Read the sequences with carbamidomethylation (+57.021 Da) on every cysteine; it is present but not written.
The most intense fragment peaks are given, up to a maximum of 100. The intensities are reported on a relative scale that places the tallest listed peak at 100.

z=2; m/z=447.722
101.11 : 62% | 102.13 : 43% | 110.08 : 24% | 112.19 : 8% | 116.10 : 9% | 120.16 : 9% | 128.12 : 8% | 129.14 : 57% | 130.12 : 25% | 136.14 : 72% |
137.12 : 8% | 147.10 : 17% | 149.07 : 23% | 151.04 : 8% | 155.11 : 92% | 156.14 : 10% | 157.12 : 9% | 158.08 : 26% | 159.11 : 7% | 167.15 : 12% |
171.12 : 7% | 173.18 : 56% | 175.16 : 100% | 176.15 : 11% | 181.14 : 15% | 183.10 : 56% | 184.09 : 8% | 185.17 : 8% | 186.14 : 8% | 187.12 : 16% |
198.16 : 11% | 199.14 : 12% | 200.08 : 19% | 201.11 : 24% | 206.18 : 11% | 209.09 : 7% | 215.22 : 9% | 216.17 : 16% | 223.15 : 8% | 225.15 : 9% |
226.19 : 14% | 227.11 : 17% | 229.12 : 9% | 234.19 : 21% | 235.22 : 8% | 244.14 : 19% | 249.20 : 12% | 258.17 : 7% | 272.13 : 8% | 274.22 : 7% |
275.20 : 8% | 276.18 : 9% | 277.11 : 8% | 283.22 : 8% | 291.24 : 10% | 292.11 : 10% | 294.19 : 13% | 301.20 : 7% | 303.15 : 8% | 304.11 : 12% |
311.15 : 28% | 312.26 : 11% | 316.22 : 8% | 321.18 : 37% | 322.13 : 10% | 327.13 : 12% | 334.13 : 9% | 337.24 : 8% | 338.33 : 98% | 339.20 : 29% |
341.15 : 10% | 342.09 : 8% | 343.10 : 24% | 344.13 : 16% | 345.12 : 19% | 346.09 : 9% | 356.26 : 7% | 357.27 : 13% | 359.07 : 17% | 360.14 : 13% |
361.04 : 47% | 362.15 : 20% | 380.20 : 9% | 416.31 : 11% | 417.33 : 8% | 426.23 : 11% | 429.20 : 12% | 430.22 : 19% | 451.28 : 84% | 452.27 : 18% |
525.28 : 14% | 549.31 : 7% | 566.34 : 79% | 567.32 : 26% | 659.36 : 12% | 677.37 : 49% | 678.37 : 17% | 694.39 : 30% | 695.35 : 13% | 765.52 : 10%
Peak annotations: [(175.16, "y1 +R"), (338.33, "y2 +Y"), (451.28, "y3 +L"), (566.34, "y4 +D"), (694.39, "y5 +Q"), (765.52, "y6 +A"), (201.11, "b2 +EA"), (158.08, "y1-NH3"), (549.31, "y4-NH3"), (183.10, "b2-H2O"), (311.15, "b3-H2O"), (426.23, "b4-H2O"), (173.18, "a2"), (301.20, "a3"), (136.14, "imm Y"), (452.27, "y3 13C"), (567.32, "y4 13C"), (695.35, "y5 13C")]
Putative IDs:
1. EAQDLYR: almost certain, 99%
Molecular formula: C38H59N11O14
Theoretical neutral mass: 893.4243 Da
Cleavages seen: 6 of 6
From protein: Letm1 RBD domain-containing protein (Tb10.70.7760, Q38CI8)
Residues: 142-148
Measured neutral mass: 893.429 Da
Residues the ladder does not order: none

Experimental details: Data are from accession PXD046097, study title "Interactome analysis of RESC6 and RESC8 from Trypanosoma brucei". Organism(s): Trypanosoma brucei. Recorded for this sample: strain: procyclic form 29-13; material: mitochondrial extract; extract: streptavidin pulldown of biotinylated proteins; genotype: RESC8-TurboID, RESC14 RNAi. Proteolytic enzyme: trypsin. Mass spectrometer Orbitrap Fusion Lumos, fragmentation HCD. Fragment tolerance: 0.5 m/z.